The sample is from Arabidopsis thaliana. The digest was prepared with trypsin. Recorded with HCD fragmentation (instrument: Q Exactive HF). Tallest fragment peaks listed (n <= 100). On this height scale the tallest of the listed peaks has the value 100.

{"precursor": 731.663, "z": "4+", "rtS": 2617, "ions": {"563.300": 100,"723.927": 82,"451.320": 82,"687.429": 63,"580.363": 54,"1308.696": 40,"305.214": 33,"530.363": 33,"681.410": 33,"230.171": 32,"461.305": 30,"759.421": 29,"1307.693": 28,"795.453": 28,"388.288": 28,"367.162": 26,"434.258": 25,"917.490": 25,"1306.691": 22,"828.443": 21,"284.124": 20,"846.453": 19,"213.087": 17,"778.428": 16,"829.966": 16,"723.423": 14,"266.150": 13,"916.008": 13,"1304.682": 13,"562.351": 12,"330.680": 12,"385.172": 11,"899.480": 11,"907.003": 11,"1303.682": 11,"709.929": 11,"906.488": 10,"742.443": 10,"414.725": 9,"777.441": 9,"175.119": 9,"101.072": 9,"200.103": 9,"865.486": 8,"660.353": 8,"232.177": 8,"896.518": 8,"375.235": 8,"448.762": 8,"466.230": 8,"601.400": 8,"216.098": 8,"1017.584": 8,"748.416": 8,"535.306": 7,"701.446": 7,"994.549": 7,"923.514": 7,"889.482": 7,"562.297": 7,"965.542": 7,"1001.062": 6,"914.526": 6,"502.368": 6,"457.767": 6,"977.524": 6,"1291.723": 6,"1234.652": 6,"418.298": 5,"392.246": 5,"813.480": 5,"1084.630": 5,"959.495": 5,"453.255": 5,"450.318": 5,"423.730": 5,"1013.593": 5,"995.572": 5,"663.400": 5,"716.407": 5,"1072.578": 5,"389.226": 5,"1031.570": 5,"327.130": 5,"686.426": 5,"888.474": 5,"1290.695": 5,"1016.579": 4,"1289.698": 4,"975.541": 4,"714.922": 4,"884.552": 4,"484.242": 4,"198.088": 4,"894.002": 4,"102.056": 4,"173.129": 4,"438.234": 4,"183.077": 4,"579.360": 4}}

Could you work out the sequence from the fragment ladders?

The precursor ion at m/z 731.663 carries charge 4+, so its neutral mass is 2922.623 Da.

Reading the y ions from the C-terminus, with water plus a proton (19.018) as the start:
y1 451.320: +432.302 = K(+304.21)
y2 580.363: +129.043 = E
y3 681.410: +101.047 = T
y4 795.453: +114.043 = N
y5 923.514: +128.061 = Q
y6 994.549: +71.035 = A
Taking the last y ion from MH+ leaves 1929.08 = a stretch of undetermined residues

b series (read from the N-terminus; start 1.007, a proton):
b1 434.258: +433.251 = E with the terminal +304.21
b2 563.300: +129.042 = E
b3 660.353: +97.053 = P
b4 759.421: +99.068 = V
b5 846.453: +87.032 = S
b6 917.490: +71.037 = A

The complement of y 994.549 lies 1012.60 from b 917.490: a stretch of undetermined residues

The steps fix [TMTpro]-EEPVSA<1012.60>AQNTEK[TMTpro], where a mass stands for residues that they leave open.

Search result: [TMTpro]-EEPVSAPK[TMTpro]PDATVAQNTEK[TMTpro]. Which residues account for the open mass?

- PK[TMTpro]PDATV: calculated 1012.588, observed 1012.60
Whole peptide: calculated 2922.612 Da, measured 2922.623.

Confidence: secure, 99%
Annotation:
101.07: Q immonium
102.06: E immonium
198.09: internal NT-H2O
200.10: internal AQ
213.09: internal PD
216.10: internal NT
284.12: internal PDA
305.21: intact tag
385.17: internal PDAT
389.23: y4-H2O++
434.26: b1
451.32: y1
453.26: y5-H2O++
484.24: internal PDATV
502.37: internal PK[TMTpro]-CO
530.36: internal PK[TMTpro]
535.31: a2
562.35: y2-H2O
563.30: b2
580.36: y2
601.40: internal APK[TMTpro]
660.35: b3
663.40: y3-H2O
681.41: y3
714.92: b8-H2O++
723.93: b8++
742.44: internal PK[TMTpro]PD
759.42: b4
777.44: y4-H2O
778.43: y4-NH3
795.45: y4
813.48: internal PK[TMTpro]PDA
828.44: b5-H2O
829.97: b10++
846.45: b5
865.49: b11++
884.55: internal PVSAPK[TMTpro]
899.48: b6-H2O
906.49: y5-NH3
907.00: b12-H2O++
914.53: internal PK[TMTpro]PDAT
916.01: b12++
917.49: b6
923.51: y5
965.54: b13++
977.52: y6-NH3
994.55: y6
1001.06: b14++